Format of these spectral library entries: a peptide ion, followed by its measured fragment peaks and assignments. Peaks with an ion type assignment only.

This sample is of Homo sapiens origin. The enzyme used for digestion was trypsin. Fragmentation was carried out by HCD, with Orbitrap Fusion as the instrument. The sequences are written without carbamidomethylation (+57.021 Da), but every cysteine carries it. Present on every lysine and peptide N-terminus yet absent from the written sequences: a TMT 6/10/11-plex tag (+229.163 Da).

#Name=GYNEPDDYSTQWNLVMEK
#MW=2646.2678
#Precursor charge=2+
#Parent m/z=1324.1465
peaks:
136.075 [6] [immonium Y]
159.091 [6] [immonium W]
230.170 [68] [tag ion]
259.197 [4] [a1]
287.192 [16] [b1]
301.129 [5] [int WN]
328.114 [5] [int PDD]
376.275 [59] [y1]
422.260 [16] [a2]
450.254 [21] [b2]
505.318 [36] [y2]
536.301 [10] [a3]
564.298 [32] [b3]
636.359 [80] [y3]
665.346 [50] [a4]
693.341 [100] [b4]
735.428 [44] [y4]
848.510 [27] [y5]
905.420 [50] [b6]
945.524 [4] [y6-NH3]
962.553 [38] [y6]
1003.428 [5] [b7-NH3]
1020.447 [97] [b7]
1148.635 [29] [y7]
1155.509 [6] [a8]
1183.511 [27] [b8]
1242.548 [6] [a9]
1252.528 [4] [b9-H2O]
1270.538 [17] [b9]
1276.693 [13] [y8]
1315.136 [20] [p-H2O 2+]
1315.630 [43] [p-NH3 2+]
1353.585 [7] [b10-H2O]
1371.596 [14] [b10]
1377.739 [10] [y9]
1464.762 [16] [y10]
1471.660 [6] [a11]
1481.637 [6] [b11-H2O]
1482.637 [7] [b11-H2O isotope]
1499.648 [29] [b11]
1627.834 [28] [y11]
1685.725 [8] [b12]
1742.851 [12] [y12]
1799.765 [16] [b13]
1912.858 [8] [b14]
1937.909 [5] [y14-NH3]
1954.934 [20] [y14]
Estimated probability: 99%

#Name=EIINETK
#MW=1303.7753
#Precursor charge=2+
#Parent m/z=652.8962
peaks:
230.170 [100] [tag ion]
331.218 [17] [a1]
359.212 [72] [b1]
376.275 [74] [y1]
444.302 [13] [a2]
472.297 [54] [b2]
477.323 [33] [y2]
557.388 [7] [a3]
585.381 [35] [b3]
606.366 [19] [y3]
644.386 [36] [p-NH3 2+]
699.424 [16] [b4]
720.409 [50] [y4]
800.477 [9] [a5]
828.468 [34] [b5]
833.494 [56] [y5]
901.521 [10] [a6]
929.516 [22] [b6]
946.579 [43] [y6]
Estimated probability: 99%

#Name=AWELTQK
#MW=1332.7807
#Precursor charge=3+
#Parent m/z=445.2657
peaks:
101.071 [3] [immonium Q]
102.055 [3] [immonium E]
159.092 [2] [immonium W]
197.128 [2] [int LT-H2O]
215.139 [2] [int LT]
230.113 [2] [int TQ]
230.170 [19] [tag ion]
244.157 [6] [y2-NH3 2+]
252.670 [2] [y2 2+]
273.212 [4] [a1]
301.207 [15] [b1]
303.195 [2] [y3 2+]
376.275 [57] [y1]
459.291 [5] [a2]
486.327 [4] [y2-H2O]
487.282 [13] [b2]
487.310 [12] [y2-NH3]
504.334 [43] [y2]
587.373 [3] [y3-H2O]
588.333 [16] [a3]
605.382 [28] [y3]
616.329 [100] [b3]
701.417 [5] [a4]
718.468 [2] [y4]
729.413 [25] [b4]
812.450 [3] [b5-H2O]
830.459 [2] [b5]
Estimated probability: 99%

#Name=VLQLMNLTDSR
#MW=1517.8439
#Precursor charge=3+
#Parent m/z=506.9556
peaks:
101.071 [5] [immonium Q]
104.053 [23] [immonium M]
158.092 [3] [y1-NH3]
175.119 [6] [y1]
200.139 [6] [int NL-CO]
228.134 [3] [int NL]
230.170 [4] [tag ion]
245.124 [3] [y2-NH3]
246.091 [5] [int MN]
262.151 [56] [y2]
301.244 [4] [a1]
329.238 [18] [b1]
359.173 [2] [int LMN]
360.151 [2] [y3-NH3]
377.178 [8] [y3]
414.328 [2] [a2]
442.323 [35] [b2]
461.198 [2] [y4-NH3]
478.226 [27] [y4]
542.386 [7] [a3]
570.381 [100] [b3]
573.298 [1] [y5-H2O]
591.310 [17] [y5]
655.471 [8] [a4]
666.440 [5] [b4-NH3]
683.466 [69] [b4]
687.342 [3] [y6-H2O]
688.326 [16] [y6-NH3]
705.353 [59] [y6]
797.481 [1] [b5-NH3]
814.507 [11] [b5]
819.368 [8] [y7-NH3]
836.394 [17] [y7]
900.554 [1] [a6]
911.530 [1] [b6-NH3]
928.550 [9] [b6]
932.453 [3] [y8-NH3]
949.479 [4] [y8]
Estimated probability: 99%

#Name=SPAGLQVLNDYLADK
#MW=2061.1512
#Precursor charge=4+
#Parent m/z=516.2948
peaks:
101.071 [7] [immonium Q]
136.076 [41] [immonium Y]
213.160 [5] [int VL]
228.134 [7] [int QV]
230.077 [5] [int ND]
230.170 [16] [tag ion]
317.202 [9] [b1]
343.161 [19] [int LND]
376.275 [71] [y1]
393.140 [7] [int NDY]
442.229 [6] [int VLND]
485.292 [11] [b3]
491.302 [62] [y2]
506.224 [3] [int LNDY]
542.313 [86] [b4]
562.339 [100] [y3]
627.401 [8] [a5]
655.398 [35] [b5]
675.423 [24] [y4]
783.456 [49] [b6]
838.485 [6] [y5]
882.524 [25] [b7]
953.518 [6] [y6]
995.605 [4] [b8]
1067.554 [4] [y7]
1224.673 [8] [b10]
Estimated probability: 99%